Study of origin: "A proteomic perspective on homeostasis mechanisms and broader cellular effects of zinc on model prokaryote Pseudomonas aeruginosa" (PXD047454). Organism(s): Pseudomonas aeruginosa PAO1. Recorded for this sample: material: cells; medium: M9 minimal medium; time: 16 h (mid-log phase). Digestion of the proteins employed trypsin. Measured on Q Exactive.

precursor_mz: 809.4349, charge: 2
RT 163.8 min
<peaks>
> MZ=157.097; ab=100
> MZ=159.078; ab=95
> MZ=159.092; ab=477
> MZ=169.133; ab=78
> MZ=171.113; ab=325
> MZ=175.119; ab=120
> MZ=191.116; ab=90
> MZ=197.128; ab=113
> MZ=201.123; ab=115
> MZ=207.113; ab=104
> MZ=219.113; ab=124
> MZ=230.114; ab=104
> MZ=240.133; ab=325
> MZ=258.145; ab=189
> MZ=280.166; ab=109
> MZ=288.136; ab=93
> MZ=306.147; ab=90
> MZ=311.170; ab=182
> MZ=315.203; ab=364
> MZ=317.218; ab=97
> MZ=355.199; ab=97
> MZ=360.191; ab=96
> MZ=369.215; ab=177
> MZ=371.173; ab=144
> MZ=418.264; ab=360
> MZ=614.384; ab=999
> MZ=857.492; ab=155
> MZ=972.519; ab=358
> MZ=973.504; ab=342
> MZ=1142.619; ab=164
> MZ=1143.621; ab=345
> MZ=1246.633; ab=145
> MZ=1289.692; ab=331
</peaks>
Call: VASAFGIDGWPVTAVK 0.99
Modified residues: none | Chemical formula: C76H116N18O21 | Monoisotopic mass: 1616.8562 Da | Precursor mass error: -0.6 ppm | Explained intensity: 72% | Bond coverage: 9 of 15 | Species: Pseudomonas aeruginosa | Stretches of unproven order: V1-A2, G6-I7, G9-W10, P11-V12, A14-K16
Peak identities: y(6) at 614.384, W immonium at 159.092, y(4) at 418.264, y(9) at 972.519, y(12) at 1289.692, b(2) at 171.113, b(3)-H2O at 240.133, b(3) at 258.145, b(4)-H2O at 311.170, int. PVTA at 369.215, y(11) at 1142.619, y(8) at 857.492, int. AF at 219.113, int. VT at 201.123, int. PV at 197.128, int. ASA at 230.114, y(3) at 317.218, int. AS at 159.078, int. SAF-H2O at 288.136, int. AF-CO at 191.116, int. SAF at 306.147, int. PV-CO at 169.133